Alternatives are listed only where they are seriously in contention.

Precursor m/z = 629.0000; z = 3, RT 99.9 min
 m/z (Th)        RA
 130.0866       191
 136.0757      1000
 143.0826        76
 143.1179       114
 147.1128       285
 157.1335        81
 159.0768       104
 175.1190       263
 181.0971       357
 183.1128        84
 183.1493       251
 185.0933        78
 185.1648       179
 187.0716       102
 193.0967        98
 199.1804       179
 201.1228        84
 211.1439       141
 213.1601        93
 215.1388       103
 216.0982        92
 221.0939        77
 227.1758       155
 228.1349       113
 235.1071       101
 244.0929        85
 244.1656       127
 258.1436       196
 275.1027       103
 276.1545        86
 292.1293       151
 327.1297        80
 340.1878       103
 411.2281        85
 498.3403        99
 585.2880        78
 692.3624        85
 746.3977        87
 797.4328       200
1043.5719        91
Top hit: YQPLEALVDREPAQQK
Estimated confidence: low
Neutral mass: 1883.978 Da
Marked peaks:
y_1-NH3: 130.0866
Imm-Y: 136.0757
y_1: 147.1128
y_2-NH3: 258.1436
b_2-NH3: 275.1027
b_2: 292.1293
internal PLE: 340.1878
y_12²⁺: 692.3624
y_14²⁺: 797.4328

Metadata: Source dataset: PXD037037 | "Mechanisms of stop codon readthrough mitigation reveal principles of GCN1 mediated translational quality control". The study covers Caenorhabditis elegans and Homo sapiens. The protease used was trypsin. Instrument = Q Exactive HF; fragmentation = HCD.